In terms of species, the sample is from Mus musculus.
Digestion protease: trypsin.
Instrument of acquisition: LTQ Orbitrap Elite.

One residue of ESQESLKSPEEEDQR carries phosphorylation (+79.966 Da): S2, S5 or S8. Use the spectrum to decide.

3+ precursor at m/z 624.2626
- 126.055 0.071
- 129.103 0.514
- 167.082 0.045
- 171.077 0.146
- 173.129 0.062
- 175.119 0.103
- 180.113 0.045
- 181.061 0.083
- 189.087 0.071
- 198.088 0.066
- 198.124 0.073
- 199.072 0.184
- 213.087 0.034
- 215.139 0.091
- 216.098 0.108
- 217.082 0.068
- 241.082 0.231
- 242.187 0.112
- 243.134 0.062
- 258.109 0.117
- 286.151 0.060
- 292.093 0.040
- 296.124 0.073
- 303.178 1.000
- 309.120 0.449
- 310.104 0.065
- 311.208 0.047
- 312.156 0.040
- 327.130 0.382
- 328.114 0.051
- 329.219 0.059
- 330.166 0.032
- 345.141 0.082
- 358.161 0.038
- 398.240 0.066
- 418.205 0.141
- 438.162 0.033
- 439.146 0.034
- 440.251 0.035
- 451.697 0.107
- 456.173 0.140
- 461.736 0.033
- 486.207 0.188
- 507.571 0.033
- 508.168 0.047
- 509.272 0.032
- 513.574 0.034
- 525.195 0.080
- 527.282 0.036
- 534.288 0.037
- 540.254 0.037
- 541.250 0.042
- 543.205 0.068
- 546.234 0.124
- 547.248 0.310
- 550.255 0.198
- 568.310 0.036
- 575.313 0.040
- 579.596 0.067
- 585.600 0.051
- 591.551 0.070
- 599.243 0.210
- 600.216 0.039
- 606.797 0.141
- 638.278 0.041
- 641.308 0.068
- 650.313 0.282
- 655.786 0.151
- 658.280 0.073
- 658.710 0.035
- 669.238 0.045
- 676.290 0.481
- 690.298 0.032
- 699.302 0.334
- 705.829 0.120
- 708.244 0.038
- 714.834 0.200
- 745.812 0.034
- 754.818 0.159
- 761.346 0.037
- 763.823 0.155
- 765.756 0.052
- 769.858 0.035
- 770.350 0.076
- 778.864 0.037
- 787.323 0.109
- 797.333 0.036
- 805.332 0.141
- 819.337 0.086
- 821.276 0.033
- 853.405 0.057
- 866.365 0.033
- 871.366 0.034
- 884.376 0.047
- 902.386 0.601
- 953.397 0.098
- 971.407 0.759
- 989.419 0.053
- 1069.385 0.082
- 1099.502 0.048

The evidence from y9^2 at 599.243, y10^2 at 655.786 and y8 at 1069.385 fits S8 and not S5. Agreement with y9^2 at 599.243, y11^2 at 699.302 and y12^2 at 763.823 is found for S8 but not for S2. ESQESLKS[Phospho]PEEEDQR, with S8 as the site.

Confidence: high, 99%
Labelled peaks: 303.178 = y2; 971.407 = y8-H3PO4; 902.386 = y7; 676.290 = y5; 327.130 = b3-H2O; 699.302 = y11^2; 547.248 = y4; 650.313 = y11-H3PO4^2; 599.243 = y9^2; 714.834 = y12-H3PO4^2; 550.255 = y9-H3PO4^2; 486.207 = y8-H3PO4^2; 199.072 = b2-H2O; 754.818 = y12-H2O^2; 763.823 = y12^2; 655.786 = y10^2; 418.205 = y3; 606.797 = y10-H3PO4^2; 805.332 = y6; 456.173 = b4-H2O; 258.109 = QE internal; 242.187 = LK internal; 787.323 = y6-H2O; 216.098 = SQ internal; 451.697 = y7^2; 175.119 = y1; 819.337 = y13-NH3^2; 345.141 = b3; 1069.385 = y8; 658.280 = y5-H2O; 189.087 = a2; 543.205 = b5-H2O; 217.082 = b2; 198.088 = SQ-H2O internal; 286.151 = y2-NH3; 329.219 = SLK internal; 328.114 = b3-NH3; 1099.502 = y9-H3PO4; 311.208 = SLK-H2O internal; 884.376 = y7-H2O; 312.156 = ESL-H2O internal; 600.216 = PEEED internal; 778.864 = y13-H3PO4^2; 871.366 = y14^2; 330.166 = ESL internal; 690.298 = y11-H2O^2